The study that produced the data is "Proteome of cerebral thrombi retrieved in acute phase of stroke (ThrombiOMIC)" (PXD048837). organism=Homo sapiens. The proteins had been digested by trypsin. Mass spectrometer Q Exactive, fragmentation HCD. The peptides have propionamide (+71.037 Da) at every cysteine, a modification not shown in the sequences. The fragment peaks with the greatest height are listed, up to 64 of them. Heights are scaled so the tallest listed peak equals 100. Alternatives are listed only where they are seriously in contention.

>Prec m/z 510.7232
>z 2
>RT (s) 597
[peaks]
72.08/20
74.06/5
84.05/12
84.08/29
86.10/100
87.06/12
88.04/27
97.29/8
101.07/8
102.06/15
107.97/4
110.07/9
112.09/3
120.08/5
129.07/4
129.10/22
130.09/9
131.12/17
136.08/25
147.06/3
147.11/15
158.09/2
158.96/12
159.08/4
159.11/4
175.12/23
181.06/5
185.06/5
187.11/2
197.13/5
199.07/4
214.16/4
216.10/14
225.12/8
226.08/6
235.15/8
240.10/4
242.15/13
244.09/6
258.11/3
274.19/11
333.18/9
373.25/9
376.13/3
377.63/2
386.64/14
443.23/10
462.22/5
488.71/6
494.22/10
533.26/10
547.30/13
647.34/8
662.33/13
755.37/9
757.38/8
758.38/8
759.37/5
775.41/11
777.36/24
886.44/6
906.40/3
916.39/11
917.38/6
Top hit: NEDDCVVR
Match probability: 0.99
Chemical formula: C39H65N13O17S
Monoisotopic mass: 1019.4342 Da
Intensity explained: 30%
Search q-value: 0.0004
Precursor neutral mass: 1019.432 Da
Order not shown by the fragments: none
What each peak is: 72.08 (imm V), 84.05 (imm E-18), 87.06 (a1), 88.04 (imm D), 102.06 (imm E), 112.09 (imm R-17), 158.09 (y1-17), 175.12 (y1), 216.10 (a2), 226.08 (b2-18), 244.09 (b2), 274.19 (y2), 373.25 (y3), 547.30 (y4), 662.33 (y5), 777.36 (y6), 906.40 (y7)